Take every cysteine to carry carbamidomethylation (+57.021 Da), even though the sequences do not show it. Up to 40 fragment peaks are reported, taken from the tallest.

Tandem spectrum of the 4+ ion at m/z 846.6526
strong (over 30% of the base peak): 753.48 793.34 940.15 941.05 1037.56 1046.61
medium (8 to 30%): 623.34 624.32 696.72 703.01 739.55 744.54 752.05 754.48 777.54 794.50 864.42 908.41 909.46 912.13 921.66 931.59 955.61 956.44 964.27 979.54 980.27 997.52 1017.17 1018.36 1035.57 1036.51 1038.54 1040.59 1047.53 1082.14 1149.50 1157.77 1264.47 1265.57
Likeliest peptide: SCSIAGHCYIDKIPEDKTATVEDGIEVGYR
How sure: 99%
Modified residues: only the fixed ones
Molecular formula: C144H227N39O51S2
Monoisotopic mass: 3382.5810 Da
Precursor error: +0.1 ppm
Bond coverage: 8 of 29
Precursor neutral mass: 3382.581 Da
Fragment matches: y5 at 623.34; y5 iso1 at 624.32; b13++ at 753.48; y7 at 793.34; y7 iso1 at 794.50; y8 at 908.41; y8 iso1 at 909.46; y17++ at 940.15; y9 at 1037.56; y28+++ at 1046.61; b10 at 1149.50; b11 at 1264.47; b11 iso1 at 1265.57

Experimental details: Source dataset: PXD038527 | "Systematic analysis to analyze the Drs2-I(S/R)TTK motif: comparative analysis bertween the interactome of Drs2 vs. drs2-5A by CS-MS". Organism(s): Saccharomyces cerevisiae. Sample details: material: cells; treatment: DSSO crosslinking 2.5 mM; extract: GFP-Trap pull-down. Digestion was done with trypsin. The fragmentation method was CID, and the measurements were made on LTQ Orbitrap Velos. Fragment tolerance: 0.5 m/z.